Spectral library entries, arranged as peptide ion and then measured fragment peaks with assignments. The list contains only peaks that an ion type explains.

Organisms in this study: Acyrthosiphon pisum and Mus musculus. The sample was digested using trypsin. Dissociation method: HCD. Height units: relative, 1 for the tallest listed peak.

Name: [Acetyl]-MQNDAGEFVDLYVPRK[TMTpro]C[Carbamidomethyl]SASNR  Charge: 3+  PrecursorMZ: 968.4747
{120.0808, 0.08} (imm F)
{146.0634, 0.34} (a1)
{174.0584, 0.37} (b1)
{175.1190, 0.26} (y1)
{243.1089, 0.13} (internal-QN)
{302.1171, 0.25} (b2)
{358.1360, 0.25} (internal-QND)
{514.1605, 0.06} (b4-NH3)
{531.1872, 0.16} (b4)
{602.2244, 0.07} (b5)
{681.8660, 0.11} (y9-NH3²⁺)
{690.3789, 0.21} (y9²⁺)
{739.9130, 0.07} (y10²⁺)
{821.4466, 0.09} (y11²⁺)
{869.4752, 0.18} (y12-NH3²⁺)
{877.9867, 0.80} (y12²⁺)
{926.9886, 0.08} (y13-NH3²⁺)
{927.4883, 0.14} (y13-NH3²⁺ 13C)
{935.5011, 0.20} (y13²⁺)
{936.0021, 0.27} (y13²⁺ 13C)
{985.0352, 0.17} (y14²⁺)
{1050.0576, 0.07} (y15-NH3²⁺)
{1058.5695, 0.27} (y15²⁺)
{1059.0708, 0.49} (y15²⁺ 13C)
{1114.5845, 0.08} (y16-NH3²⁺)
{1123.0885, 0.14} (y16²⁺)
{1143.0924, 0.14} (y17-NH3²⁺)
{1151.6017, 0.45} (y17²⁺)
{1152.1028, 1.00} (y17²⁺ 13C)
{1178.6113, 0.10} (y18-NH3²⁺)
{1187.1206, 0.33} (y18²⁺)
{1187.6215, 0.83} (y18²⁺ 13C)
{1236.1279, 0.08} (y19-NH3²⁺)
{1244.6340, 0.15} (y19²⁺)
{1293.1422, 0.12} (y20-NH3²⁺)
{1293.6432, 0.22} (y20-NH3²⁺ 13C)
{1301.6552, 0.18} (y20²⁺)
{1357.1682, 0.07} (y21-NH3²⁺)
{1357.6738, 0.19} (y21-NH3²⁺ 13C)
{1362.7280, 0.12} (y9-NH3)
Assignment confidence: firm

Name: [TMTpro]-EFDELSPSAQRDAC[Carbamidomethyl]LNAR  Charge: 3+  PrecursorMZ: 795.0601
{112.0870, 0.16} (imm R-NH3)
{120.0809, 0.21} (imm F)
{158.0925, 0.19} (y1-NH3)
{175.1191, 1.00} (y1)
{246.1562, 0.16} (y2)
{305.2147, 0.20} (intact tag)
{392.1455, 0.14} (internal-FDE)
{434.2572, 0.30} (b1)
{696.3528, 0.53} (b3)
{704.3514, 0.81} (y6)
{779.8906, 0.17} (y14²⁺)
{819.3791, 0.30} (y7)
{825.3953, 0.75} (b4)
{835.9073, 0.17} (y15-NH3²⁺)
{844.4131, 0.40} (y15²⁺)
{938.4809, 0.18} (b5)
{1025.5120, 0.24} (b6)
{1069.5015, 0.18} (b16²⁺)
{1341.6340, 0.36} (y12-NH3)
{1428.6677, 0.18} (y13-NH3)
{1429.6642, 0.29} (y13-NH3 13C)
Assignment confidence: firm

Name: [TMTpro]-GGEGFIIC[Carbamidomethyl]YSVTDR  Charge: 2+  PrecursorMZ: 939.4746
{112.0869, 0.09} (imm R-NH3)
{120.0808, 0.27} (imm F)
{136.0757, 0.26} (imm Y)
{158.0924, 0.11} (y1-NH3)
{175.1190, 1.00} (y1)
{305.2145, 0.18} (intact tag)
{362.2359, 0.17} (b1)
{419.2582, 0.12} (b2)
{548.3005, 0.24} (b3)
{605.3221, 0.10} (b4)
{724.3939, 0.10} (a5)
{752.3895, 0.39} (b5)
{865.4741, 0.33} (b6)
{900.3878, 0.12} (y7)
{978.5573, 0.20} (b7)
{1013.4718, 0.12} (y8)
{1014.4752, 0.13} (y8 13C)
{1330.6455, 0.21} (y11)
Assignment confidence: firm

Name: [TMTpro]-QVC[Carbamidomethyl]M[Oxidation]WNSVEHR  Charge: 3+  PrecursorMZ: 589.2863
{110.0713, 0.95} (imm H)
{112.0868, 0.09} (imm R-NH3)
{158.0924, 0.16} (y1-NH3)
{159.0917, 0.63} (imm W)
{175.1190, 0.77} (y1)
{295.1514, 0.10} (y2-NH3)
{305.2146, 0.32} (intact tag)
{312.1779, 0.43} (y2)
{405.2789, 0.08} (a1)
{433.2732, 1.00} (b1)
{441.2207, 0.23} (y3)
{455.7132, 0.09} (y7-NH3²⁺)
{504.3476, 0.12} (a2)
{532.3415, 0.78} (b2)
{540.2885, 0.17} (y4)
{627.3206, 0.56} (y5)
{664.3760, 0.11} (a3)
{692.3718, 0.48} (b3)
{724.3373, 0.23} (y6-NH3)
{741.3640, 0.75} (y6)
{775.4096, 0.19} (b4-CH4SO)
{839.4083, 0.29} (b4)
{910.4166, 0.16} (y7-NH3)
{927.4427, 0.33} (y7)
{1010.4800, 0.16} (y8-CH4SO)
Assignment confidence: firm